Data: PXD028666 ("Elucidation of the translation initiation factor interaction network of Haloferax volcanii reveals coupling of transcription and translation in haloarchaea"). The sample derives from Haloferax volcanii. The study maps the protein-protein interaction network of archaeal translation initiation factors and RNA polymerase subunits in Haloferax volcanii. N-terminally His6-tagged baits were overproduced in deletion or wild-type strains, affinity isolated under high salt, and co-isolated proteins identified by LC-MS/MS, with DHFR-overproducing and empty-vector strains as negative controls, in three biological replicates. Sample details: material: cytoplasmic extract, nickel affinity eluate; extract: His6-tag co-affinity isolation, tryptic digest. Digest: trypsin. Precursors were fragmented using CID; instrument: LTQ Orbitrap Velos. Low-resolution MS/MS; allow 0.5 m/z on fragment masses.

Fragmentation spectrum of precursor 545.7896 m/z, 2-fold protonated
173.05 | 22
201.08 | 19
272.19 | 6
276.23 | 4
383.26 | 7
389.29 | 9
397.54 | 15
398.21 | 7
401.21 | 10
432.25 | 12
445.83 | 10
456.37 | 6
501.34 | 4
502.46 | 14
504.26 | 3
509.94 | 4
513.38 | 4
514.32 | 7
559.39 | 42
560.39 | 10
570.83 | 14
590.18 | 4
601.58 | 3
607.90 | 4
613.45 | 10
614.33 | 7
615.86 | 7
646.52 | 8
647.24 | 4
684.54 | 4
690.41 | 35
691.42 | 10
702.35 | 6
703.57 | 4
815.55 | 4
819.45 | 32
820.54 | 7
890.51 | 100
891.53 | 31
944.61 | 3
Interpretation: SLAEMGLIEK (90%)
PTMs: none; Calculated monoisotopic mass: 1089.5740 Da; Precursor error: -8.6 ppm; Observed mass: 1089.565 Da; Residues whose order the peaks leave open: S1-L2, G6-L7
Peak annotations:
ion	m/z
y2 +EK	276.23
y3 +I	389.29
y5 +GL	559.39
y6 +M	690.41
y7 +E	819.45
y8 +A	890.51
y8++	445.83
b2 +SL	201.08
b3 +A	272.19
b4 +E	401.21
b7 +MGL	702.35
b8 +I	815.55
b9 +E	944.61
b4-H2O	383.26
b5-H2O	514.32
a2	173.05
a5	504.26
y4 or y9++	502.46
y5 iso1	560.39
y6 iso1	691.42
y7 iso1	820.54
y8 iso1	891.53